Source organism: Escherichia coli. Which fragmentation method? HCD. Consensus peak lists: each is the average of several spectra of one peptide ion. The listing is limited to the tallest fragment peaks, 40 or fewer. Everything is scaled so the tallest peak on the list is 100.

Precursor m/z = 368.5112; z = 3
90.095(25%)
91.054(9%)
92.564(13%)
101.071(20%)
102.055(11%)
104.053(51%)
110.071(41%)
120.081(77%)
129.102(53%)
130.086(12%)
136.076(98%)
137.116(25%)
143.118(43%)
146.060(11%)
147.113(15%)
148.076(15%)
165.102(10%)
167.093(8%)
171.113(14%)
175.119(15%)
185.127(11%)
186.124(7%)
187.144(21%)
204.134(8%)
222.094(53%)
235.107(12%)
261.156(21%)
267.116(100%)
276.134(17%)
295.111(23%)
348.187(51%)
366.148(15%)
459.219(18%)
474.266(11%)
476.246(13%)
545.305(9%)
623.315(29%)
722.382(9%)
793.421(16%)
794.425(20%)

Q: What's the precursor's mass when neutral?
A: 1102.512 Da = 3 × (m/z − 1.00728).

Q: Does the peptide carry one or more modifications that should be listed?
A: Yes, the peptide has oxidation on M1.

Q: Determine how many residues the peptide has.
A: It has 10 residues.

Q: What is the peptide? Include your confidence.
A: M[+15.9949]YAVFQSGGK (0.99)

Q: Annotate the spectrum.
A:
| m/z | ion |
|---|---|
| 147.113 | y1 |
| 204.134 | y2 |
| 261.156 | y3 |
| 348.187 | y4 |
| 476.246 | y5 |
| 623.315 | y6 |
| 722.382 | y7 |
| 793.421 | y8 |
| 129.102 | y1-H2O |
| 130.086 | y1-NH3 |
| 186.124 | y2-H2O |
| 459.219 | y5-NH3 |
| 143.118 | internal AV-CO |
| 171.113 | internal AV |
| 235.107 | internal YA |
| 276.134 | internal FQ |
| 101.071 | Q immonium |
| 104.053 | M immonium |
| 120.081 | F immonium |
| 136.076 | Y immonium |

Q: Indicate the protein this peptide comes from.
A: Large ribosomal subunit protein bL21 (rplU, P0AG48), residues 1 to 10.

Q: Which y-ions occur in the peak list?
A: y1, y2, y3, y4, y5, y6, y7 and y8.

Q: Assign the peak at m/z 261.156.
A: The peak at m/z 261.156 comes from y3, that is, the last 3 residues (GGK), charge 1+.